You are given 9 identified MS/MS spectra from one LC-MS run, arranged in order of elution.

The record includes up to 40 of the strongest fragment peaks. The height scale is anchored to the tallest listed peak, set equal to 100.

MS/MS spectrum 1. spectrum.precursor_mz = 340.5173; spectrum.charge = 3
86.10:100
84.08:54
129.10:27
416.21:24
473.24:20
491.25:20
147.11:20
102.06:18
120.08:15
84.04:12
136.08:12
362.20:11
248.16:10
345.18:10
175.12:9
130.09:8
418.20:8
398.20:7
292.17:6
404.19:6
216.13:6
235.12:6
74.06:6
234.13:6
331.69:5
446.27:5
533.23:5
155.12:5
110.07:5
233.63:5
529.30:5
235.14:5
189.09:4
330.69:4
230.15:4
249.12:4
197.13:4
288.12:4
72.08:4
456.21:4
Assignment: KSEALENTK - very strong
Molecular formula: C42H74N12O17
Monoisotopic mass: 1018.5295 Da
Explained intensity: 74%
Protein match: Early endosome antigen 1 (EEA1, A0AAA9T7M1)
Position in protein: 846-854
Assigned peaks:
y1 147.11
y1++ 74.06
y2 248.16
y3 362.20
y4 491.25
b2 216.13
b3 345.18
b4 416.21
b5 529.30
y1-H2O 129.10
y1-NH3 130.09
y2-H2O 230.15
y4-H2O 473.24
b4-H2O 398.20
int SEA 288.12
E-H2O immonium 84.04
K-NH3 immonium 84.08
L/I immonium 86.10
E immonium 102.06

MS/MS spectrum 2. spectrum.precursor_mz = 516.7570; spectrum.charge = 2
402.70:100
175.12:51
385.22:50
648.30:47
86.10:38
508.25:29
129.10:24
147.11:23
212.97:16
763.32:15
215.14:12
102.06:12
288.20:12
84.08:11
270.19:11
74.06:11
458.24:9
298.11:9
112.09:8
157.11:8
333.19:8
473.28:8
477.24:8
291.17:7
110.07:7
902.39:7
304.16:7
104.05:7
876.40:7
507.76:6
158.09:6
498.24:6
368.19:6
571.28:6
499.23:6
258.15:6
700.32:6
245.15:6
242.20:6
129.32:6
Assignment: RLDGEESAR - very strong
Molecular formula: C40H69N15O17
Monoisotopic mass: 1031.4996 Da
Explained intensity: 51%
Protein match: Phosphoenolpyruvate carboxykinase [GTP], mitochondrial (PCK2, F1MDS3)
Position in protein: 561-569
Assigned peaks:
y1 175.12
y3 333.19
y6 648.30
y7 763.32
y8 876.40
b2 270.19
b3 385.22
b5 571.28
b6 700.32
y1-H2O 157.11
y1-NH3 158.09
b3-NH3 368.19
a2 242.20
precursor-H2O++ 507.76
precursor-NH3++ 508.25
L/I immonium 86.10
E immonium 102.06
R-NH3 immonium 112.09

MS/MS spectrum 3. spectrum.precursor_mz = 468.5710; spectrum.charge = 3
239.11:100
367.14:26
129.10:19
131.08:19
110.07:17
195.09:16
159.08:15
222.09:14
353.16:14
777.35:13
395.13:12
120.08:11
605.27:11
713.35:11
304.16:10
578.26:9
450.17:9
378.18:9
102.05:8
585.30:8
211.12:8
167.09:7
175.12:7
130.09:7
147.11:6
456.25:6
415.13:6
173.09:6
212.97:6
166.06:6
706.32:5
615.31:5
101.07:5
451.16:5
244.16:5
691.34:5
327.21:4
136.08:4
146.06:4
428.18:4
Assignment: RVAEEQLAEC(+71.04)GK - strong
Molecular formula: C57H98N18O21S
Monoisotopic mass: 1402.6875 Da
Explained intensity: 21%
Protein match: Plasmalemma vesicle associated protein (PLVAP, Q3ZC85)
Position in protein: 191-202
Assigned peaks:
y1 147.11
y3 378.18
y5 578.26
y6 691.34
b3 327.21
b4 456.25
b5 585.30
b6 713.35
y1-H2O 129.10
y1-NH3 130.09
Q immonium 101.07
E immonium 102.05

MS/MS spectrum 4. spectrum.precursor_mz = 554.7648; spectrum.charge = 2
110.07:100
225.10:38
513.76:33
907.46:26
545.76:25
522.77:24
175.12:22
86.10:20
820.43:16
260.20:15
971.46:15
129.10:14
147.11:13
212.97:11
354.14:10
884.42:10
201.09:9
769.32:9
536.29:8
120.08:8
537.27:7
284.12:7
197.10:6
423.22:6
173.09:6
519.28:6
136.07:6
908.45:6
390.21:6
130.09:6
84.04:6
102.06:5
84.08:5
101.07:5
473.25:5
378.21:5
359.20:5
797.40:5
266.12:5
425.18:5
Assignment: HSSFLM(+15.99)GASR - very strong
Molecular formula: C46H73N15O15S
Monoisotopic mass: 1107.5131 Da
Explained intensity: 60%
Protein match: Solute carrier family 17 member 3 (SLC17A3, A0AAF6DLE1)
Position in protein: 423-432
Assigned peaks:
y1 175.12
y4 390.21
y7 797.40
y8 884.42
y9 971.46
b2 225.10
y5-CH4SO 473.25
y8-CH4SO 820.43
y9-CH4SO 907.46
a2 197.10
precursor-CH4SO++ 522.77
precursor-H2O++ 545.76
L/I immonium 86.10
H immonium 110.07
F immonium 120.08

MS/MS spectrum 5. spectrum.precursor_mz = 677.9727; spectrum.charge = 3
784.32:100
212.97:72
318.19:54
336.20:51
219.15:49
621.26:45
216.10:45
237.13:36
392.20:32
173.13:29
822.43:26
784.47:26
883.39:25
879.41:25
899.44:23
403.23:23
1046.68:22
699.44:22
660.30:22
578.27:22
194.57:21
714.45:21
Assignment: VFQSNTSQEQVYNDC(+71.04)AK - strong
Molecular formula: C85H130N24O32S
Monoisotopic mass: 2030.9004 Da
Explained intensity: 34%
Protein match: Kinesin-like protein (KIF5B, A0A3Q1MXL6)
Position in protein: 51-67
Assigned peaks:
y3 392.20
y5 621.26
y6 784.32
y7 883.39
b6-NH3 660.30
a2 219.15

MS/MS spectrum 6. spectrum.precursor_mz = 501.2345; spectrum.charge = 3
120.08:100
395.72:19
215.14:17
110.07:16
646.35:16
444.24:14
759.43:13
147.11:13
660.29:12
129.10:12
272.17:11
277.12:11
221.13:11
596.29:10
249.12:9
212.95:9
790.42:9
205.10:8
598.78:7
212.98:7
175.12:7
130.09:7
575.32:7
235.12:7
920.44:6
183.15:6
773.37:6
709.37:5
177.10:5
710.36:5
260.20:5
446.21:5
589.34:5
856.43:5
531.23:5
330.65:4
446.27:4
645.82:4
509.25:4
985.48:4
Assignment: FGTFEFLSNHM(+15.99)R - very strong
Molecular formula: C68H96N18O19S
Monoisotopic mass: 1500.6820 Da
Explained intensity: 45%
Protein match: Tricarboxylate transport protein, mitochondrial (SLC25A1, P79110)
Position in protein: 102-113
Assigned peaks:
y1 175.12
y5 660.29
y5++ 330.65
y6 773.37
y7 920.44
y9++ 598.78
b2 205.10
y4-CH4SO 509.25
y5-CH4SO 596.29
y6-CH4SO 709.37
y8-CH4SO 985.48
a2 177.10
H immonium 110.07
F immonium 120.08

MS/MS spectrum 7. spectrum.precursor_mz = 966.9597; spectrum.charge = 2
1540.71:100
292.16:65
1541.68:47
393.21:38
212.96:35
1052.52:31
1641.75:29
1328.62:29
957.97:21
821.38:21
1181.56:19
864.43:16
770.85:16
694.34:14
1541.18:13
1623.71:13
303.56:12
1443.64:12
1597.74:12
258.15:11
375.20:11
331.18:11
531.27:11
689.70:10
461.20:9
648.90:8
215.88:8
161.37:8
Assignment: YKTPDFESTGLYGAMPR - very strong
Molecular formula: C87H129N21O27S
Monoisotopic mass: 1931.9087 Da
Explained intensity: 69%
Assigned peaks:
y5 531.27
y6 694.34
y8 864.43
y10 1052.52
y11 1181.56
y12 1328.62
y13 1443.64
y14 1540.71
y14++ 770.85
y15 1641.75
y15++ 821.38
b2 292.16
b3 393.21
b3-H2O 375.20
precursor-H2O++ 957.97

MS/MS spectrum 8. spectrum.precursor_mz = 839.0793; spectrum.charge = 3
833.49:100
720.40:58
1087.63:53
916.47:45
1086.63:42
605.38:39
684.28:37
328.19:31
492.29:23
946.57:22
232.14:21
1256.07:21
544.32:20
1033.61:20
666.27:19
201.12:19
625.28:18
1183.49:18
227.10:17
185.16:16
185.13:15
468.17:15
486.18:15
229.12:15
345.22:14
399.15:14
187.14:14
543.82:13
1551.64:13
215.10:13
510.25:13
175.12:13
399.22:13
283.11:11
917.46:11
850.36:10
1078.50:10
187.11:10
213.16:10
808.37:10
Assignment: DGPESPTPPSLDDSSSILDLFLGR - very strong
Molecular formula: C109H171N27O41
Monoisotopic mass: 2514.2126 Da
Explained intensity: 60%
Protein match: HCLS1-associated protein X-1 (HAX1, Q2KIE2)
Position in protein: 251-274
Assigned peaks:
y1 175.12
y2 232.14
y3 345.22
y4 492.29
y5 605.38
y6 720.40
y7 833.49
y8 946.57
y17++ 916.47
b4 399.15
b5 486.18
b7 684.28
b11 1078.50
b5-H2O 468.17
b7-H2O 666.27
b16-H2O 1551.64
int SL 201.12
int PE 227.10
int LD 229.12
int PPSLD 510.25
int PPSLDD 625.28

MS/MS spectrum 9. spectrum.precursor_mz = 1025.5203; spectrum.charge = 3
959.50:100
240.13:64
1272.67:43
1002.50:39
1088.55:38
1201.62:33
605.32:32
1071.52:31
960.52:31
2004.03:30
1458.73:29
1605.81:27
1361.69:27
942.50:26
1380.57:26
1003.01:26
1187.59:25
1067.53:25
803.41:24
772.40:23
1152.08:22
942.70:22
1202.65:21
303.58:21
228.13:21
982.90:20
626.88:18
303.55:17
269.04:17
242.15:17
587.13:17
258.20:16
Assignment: APALGGSFAGLEPMGLFWALEPEKPFWR - strong
Molecular formula: C148H212N34O36S
Monoisotopic mass: 3073.5524 Da
Explained intensity: 70%
Assigned peaks:
y4 605.32
y7 959.50
y8 1088.55
y9 1201.62
y10 1272.67
y11 1458.73
y12 1605.81
y12++ 803.41
y16 2004.03
y16++ 1002.50
y19++ 1152.08
y20++ 1187.59
y24++ 1361.69
b3 240.13
b9 772.40
b11 942.50
y8-NH3 1071.52
int LGG 228.13
int ALG 242.15

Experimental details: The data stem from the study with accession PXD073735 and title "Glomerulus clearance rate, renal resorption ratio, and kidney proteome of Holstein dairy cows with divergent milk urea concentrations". In terms of species, the sample is from Bos taurus. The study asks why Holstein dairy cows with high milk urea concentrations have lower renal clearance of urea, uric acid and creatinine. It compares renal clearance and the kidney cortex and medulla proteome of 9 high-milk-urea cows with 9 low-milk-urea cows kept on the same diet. Conditions of this sample: strain: German Holstein; material: kidney cortex and medulla; medium: total mixed ration, 15% crude protein. Digested with trypsin. Instrument for these spectra: Q Exactive HF.